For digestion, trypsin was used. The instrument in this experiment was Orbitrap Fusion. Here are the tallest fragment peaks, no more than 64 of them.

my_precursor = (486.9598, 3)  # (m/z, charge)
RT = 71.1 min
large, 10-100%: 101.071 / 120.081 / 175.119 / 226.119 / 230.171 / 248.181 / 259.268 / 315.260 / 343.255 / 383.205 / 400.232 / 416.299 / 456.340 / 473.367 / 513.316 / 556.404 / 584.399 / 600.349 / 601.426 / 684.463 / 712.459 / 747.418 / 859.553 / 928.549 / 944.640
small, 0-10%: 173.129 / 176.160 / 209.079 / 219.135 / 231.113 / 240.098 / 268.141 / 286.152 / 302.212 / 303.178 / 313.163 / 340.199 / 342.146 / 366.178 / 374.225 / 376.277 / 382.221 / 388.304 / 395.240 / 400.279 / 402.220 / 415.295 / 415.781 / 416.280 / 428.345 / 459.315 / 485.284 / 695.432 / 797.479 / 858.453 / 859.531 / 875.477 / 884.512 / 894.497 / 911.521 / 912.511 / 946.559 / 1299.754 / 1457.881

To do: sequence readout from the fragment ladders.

From precursor m/z 486.9598 and charge 3+, the neutral mass comes to 1457.858 Da.

y ions in order from the C-terminus, measured from water plus a proton (19.018):
y1 175.119: +156.101 = R
y2 303.178: +128.059 = Q
y3 400.232: +97.054 = P
y4 513.316: +113.084 = L/I
y5 600.349: +87.033 = S
y6 747.418: +147.069 = F
y7 875.477: +128.059 = Q
From the last y ion up to MH+: 583.39 = an unresolved gap

Start at 1.007 (a proton) and follow the b series from the N-terminus:
b1 343.255: +342.248 = L/I with the terminal +229.16
b2 456.340: +113.085 = L/I
b3 584.399: +128.059 = Q
b4 712.459: +128.060 = Q
b5 859.531: +147.072 = F
b6 946.559: +87.028 = S

The matching peptide is [+229.1629]-LLQQFSIPQR; 1457.856 Da is its calculated mass. Note that the steps do not separate L from I.

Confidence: very high, 99%
Labelled peaks:
- immonium Q, 101.07
- immonium F, 120.08
- y1+, 175.12
- int(PQ), 226.12
- tag ion, 230.17
- y2-NH3+, 286.15
- y2+, 303.18
- a1+, 315.26
- b1+, 343.26
- y3-H2O+, 382.22
- y3-NH3+, 383.21
- y3+, 400.23
- a2+, 428.35
- b2+, 456.34
- y4+, 513.32
- a3+, 556.40
- b3+, 584.40
- y5+, 600.35
- a4+, 684.46
- b4-NH3+, 695.43
- b4+, 712.46
- y6+, 747.42
- y7-NH3+, 858.45
- b5+, 859.53
- y7+, 875.48
- b6-H2O+, 928.55
- b6+, 946.56